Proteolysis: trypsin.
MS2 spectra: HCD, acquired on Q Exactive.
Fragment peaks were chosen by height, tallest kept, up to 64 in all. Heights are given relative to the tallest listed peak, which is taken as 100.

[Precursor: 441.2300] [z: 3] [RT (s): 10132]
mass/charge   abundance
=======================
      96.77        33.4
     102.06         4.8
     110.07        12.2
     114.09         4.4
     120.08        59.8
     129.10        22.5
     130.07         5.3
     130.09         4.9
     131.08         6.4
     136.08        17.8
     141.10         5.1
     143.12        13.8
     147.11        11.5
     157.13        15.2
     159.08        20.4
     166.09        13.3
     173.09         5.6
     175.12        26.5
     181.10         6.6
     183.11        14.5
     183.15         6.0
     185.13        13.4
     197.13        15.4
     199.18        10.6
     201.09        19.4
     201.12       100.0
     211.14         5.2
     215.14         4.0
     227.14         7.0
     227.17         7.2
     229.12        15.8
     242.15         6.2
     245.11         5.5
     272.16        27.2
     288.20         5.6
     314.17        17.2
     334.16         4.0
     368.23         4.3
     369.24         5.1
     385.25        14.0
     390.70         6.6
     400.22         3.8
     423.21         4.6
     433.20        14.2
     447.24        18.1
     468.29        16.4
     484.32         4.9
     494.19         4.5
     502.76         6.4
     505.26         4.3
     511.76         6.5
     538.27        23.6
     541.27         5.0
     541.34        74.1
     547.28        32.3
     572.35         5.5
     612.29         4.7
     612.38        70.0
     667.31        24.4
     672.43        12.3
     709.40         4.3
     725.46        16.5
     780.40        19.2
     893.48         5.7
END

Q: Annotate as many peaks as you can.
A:
245.11: y2 +PE
538.27: y4 +HR
667.31: y5 +E
334.16: y5²⁺
780.40: y6 +I
390.70: y6²⁺
893.48: y7 +L
447.24: y7²⁺
511.76: y8²⁺ +E
547.28: y9²⁺ +A
229.12: b2 +DL
502.76: y8-H2O²⁺
201.12: a2
272.16: a3
314.17: internal LAE
102.06: immonium E
110.07: immonium H

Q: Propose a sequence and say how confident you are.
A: DLAELIEHRPE (prob. 0.99)

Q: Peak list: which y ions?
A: y2, y4, y5, y6, y7, y8 and y9.

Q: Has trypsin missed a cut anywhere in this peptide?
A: No missed cleavages.